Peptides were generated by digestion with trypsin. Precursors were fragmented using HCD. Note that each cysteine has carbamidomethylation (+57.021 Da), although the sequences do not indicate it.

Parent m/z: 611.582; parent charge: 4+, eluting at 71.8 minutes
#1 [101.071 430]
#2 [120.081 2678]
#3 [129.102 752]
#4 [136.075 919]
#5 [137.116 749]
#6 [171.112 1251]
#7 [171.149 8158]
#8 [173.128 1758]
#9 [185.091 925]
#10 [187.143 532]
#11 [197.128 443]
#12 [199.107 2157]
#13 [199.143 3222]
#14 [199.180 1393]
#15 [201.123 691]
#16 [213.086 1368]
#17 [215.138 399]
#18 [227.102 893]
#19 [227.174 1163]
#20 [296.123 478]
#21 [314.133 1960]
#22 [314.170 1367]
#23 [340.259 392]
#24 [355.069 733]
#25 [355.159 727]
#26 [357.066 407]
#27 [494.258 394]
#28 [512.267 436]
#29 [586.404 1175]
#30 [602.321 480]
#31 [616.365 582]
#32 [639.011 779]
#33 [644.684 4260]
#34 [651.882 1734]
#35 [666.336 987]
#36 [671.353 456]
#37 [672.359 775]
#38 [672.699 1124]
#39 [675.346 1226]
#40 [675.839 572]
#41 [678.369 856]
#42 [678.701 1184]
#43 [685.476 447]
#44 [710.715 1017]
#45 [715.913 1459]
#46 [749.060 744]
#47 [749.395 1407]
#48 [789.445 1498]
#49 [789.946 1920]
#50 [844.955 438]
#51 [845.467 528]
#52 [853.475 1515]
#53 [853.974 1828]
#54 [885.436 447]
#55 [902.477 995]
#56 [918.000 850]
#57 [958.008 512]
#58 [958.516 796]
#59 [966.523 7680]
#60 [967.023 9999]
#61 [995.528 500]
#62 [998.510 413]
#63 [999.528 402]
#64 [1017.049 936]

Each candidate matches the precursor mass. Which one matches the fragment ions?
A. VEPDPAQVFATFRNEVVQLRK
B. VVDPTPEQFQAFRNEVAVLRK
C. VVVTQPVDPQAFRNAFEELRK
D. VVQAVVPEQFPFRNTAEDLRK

B, namely VVDPTPEQFQAFRNEVAVLRK.

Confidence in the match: very strong, 99%
Matched peaks: 586.404 is y5 | 685.476 is y6 | 616.365 is y10^2+ | 651.882 is y11^2+ | 715.913 is y12^2+ | 789.445 is y13^2+ | 853.475 is y14^2+ | 918.000 is y15^2+ | 966.523 is y16^2+ | 644.684 is y16^3+ | 1017.049 is y17^2+ | 678.369 is y17^3+ | 710.715 is y18^3+ | 749.060 is y19^3+ | 199.143 is b2 | 314.170 is b3 | 512.267 is b5 | 129.102 is y1-H2O | 844.955 is y14-NH3^2+ | 958.008 is y16-NH3^2+ | 494.258 is b5-H2O | 171.149 is a2 | 171.112 is internal VA | 185.091 is internal DP-CO | 199.107 is internal PT | 213.086 is internal DP | 227.102 is internal PE | 296.123 is internal DPT-H2O | 314.133 is internal DPT | 355.159 is internal PEQ | 101.071 is imm. Q | 120.081 is imm. F | 678.701 is y17^3+ M+1 | 749.395 is y19^3+ M+1 | 789.946 is y13^2+ M+1 | 853.974 is y14^2+ M+1 | 958.516 is y16-NH3^2+ M+1 | 967.023 is y16^2+ M+1